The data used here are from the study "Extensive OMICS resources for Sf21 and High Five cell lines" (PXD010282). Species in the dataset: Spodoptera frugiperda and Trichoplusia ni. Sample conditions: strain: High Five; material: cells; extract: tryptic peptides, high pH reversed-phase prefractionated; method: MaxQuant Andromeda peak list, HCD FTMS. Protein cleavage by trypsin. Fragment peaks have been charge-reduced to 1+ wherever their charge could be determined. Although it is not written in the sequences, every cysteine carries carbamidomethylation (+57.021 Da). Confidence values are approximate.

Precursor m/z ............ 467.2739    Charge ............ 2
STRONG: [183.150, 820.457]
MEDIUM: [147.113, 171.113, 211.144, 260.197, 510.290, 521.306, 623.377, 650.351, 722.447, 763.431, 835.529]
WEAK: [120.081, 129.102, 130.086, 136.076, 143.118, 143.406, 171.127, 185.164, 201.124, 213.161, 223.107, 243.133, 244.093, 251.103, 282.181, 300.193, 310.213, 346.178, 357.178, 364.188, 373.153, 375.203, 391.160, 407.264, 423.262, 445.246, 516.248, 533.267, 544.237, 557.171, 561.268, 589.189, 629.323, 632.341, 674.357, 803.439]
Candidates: {"LGLENFLK": "99%"}
Modifications: none
Monoisotopic mass: 932.5331 Da
Error: +0.1 ppm
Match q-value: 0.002
Observed mass: 932.533 Da
Peak identities:
F immonium 120.081
y(1)-H2O 129.102
y(1)-NH3 130.086
a(2) 143.118
y(1) 147.113
b(2) 171.113
int LE 243.133
int EN 244.093
y(2) 260.197
int LEN 357.178
int ENF-H2O 373.153
int NFL 375.203
int ENF 391.160
y(3) 407.264
y(4) 521.306
y(5)-H2O 632.341
y(5) 650.351
b(6) 674.357
y(6) 763.431
y(7)-NH3 803.439
y(7) 820.457